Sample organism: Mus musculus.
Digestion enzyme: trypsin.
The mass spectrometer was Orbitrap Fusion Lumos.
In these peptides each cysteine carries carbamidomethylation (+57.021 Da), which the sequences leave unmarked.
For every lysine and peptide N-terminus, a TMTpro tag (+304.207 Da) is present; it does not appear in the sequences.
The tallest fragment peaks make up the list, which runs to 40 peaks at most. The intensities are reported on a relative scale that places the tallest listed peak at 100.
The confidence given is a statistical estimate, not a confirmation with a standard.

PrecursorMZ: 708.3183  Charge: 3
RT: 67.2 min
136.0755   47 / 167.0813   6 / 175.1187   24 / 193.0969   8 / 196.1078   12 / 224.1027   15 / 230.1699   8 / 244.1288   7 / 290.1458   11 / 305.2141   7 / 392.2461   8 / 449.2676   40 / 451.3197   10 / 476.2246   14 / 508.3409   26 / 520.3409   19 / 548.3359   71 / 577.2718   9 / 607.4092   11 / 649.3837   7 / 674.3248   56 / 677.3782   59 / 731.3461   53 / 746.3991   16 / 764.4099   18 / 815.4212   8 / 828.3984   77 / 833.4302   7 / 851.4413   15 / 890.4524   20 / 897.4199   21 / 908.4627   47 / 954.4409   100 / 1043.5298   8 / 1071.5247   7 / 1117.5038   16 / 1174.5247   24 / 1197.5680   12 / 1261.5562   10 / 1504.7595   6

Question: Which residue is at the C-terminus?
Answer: Arginine, i.e. R.

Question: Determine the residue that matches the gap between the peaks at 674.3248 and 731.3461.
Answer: For a gap of 57.0213, the match is glycine (G), with residue mass 57.0215.

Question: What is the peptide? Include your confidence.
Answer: SGVESSGYGS(+79.97)PGPTWDR
Confidence in the match: 99%

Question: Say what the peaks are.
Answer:
954.4409 → y9-H3PO4+
828.3984 → y7+
548.3359 → b3+
677.3782 → b4+
674.3248 → y5+
731.3461 → y6+
908.4627 → b7+
136.0755 → Y immonium
449.2676 → b2+
175.1187 → y1+
1174.5247 → y11-H3PO4+
897.4199 → y8-H3PO4+
890.4524 → b7-H2O+
520.3409 → a3+
764.4099 → b5+
746.3991 → b5-H2O+
1117.5038 → y10-H3PO4+
851.4413 → b6+
476.2246 → y3+
1197.5680 → b10-H3PO4+
290.1458 → y2+
1261.5562 → y12-H3PO4+
577.2718 → y4+
392.2461 → b1+
1043.5298 → a8+
833.4302 → b6-H2O+
649.3837 → a4+
1071.5247 → b8+
305.2141 → whole tag

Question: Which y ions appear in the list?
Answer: y1, y2, y3, y4, y5, y6 and y7.

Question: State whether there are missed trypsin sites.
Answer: It has none.